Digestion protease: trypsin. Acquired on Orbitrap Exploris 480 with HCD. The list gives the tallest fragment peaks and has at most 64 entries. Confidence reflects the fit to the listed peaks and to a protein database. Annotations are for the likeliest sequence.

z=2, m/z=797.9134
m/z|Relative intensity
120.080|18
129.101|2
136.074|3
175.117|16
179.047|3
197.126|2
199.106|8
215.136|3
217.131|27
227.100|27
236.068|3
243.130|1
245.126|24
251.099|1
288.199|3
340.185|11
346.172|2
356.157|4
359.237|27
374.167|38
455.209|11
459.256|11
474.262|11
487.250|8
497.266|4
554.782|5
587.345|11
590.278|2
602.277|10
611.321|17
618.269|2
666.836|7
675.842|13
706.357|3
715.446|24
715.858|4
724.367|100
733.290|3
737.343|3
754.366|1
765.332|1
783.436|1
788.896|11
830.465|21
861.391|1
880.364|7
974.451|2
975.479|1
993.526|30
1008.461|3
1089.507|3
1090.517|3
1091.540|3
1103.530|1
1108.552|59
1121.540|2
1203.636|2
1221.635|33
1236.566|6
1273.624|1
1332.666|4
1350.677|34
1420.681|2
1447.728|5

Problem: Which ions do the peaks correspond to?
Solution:
y1 +R: 175.117
y2 +L: 288.199
y3 +A: 359.237
y4 +D: 474.262
y5 +I: 587.345
y6 +K: 715.446
y7 +D: 830.465
y8 +Y: 993.526
y8^2: 497.266
y9 +D: 1108.552
y9^2: 554.782
y10 +I: 1221.635
y10^2: 611.321
y11 +E: 1350.677
y11^2: 675.842
y12 +P: 1447.728
y12^2: 724.367
b2 +FP: 245.126
b3 +E: 374.167
b4 +I: 487.250
b5 +D: 602.277
b6 +Y: 765.332
b7 +D: 880.364
b8 +K: 1008.461
b9 +I: 1121.540
b10 +D: 1236.566
b12 +AL: 1420.681
y10-18: 1203.636
y11-18: 1332.666
y11-18^2: 666.836
y12-17^2: 715.858
b3-18: 356.157
b9-18: 1103.530
a2: 217.131
a3: 346.172
a4: 459.256
a6: 737.343
prec-18^2: 788.896
internal-PE-28: 199.106
internal-EI-28: 215.136
internal-PE: 227.100
internal-EI: 243.130
internal-PEI: 340.185
internal-PEID: 455.209
internal-PEIDY: 618.269
immonium F: 120.080
immonium Y: 136.074

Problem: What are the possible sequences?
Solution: FPEIDYDKIDALR
Match confidence: confident, 99%
Alternatives: none close

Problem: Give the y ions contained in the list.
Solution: y1, y2, y3, y4, y5, y6, y7, y8, y9, y10, y11 and y12.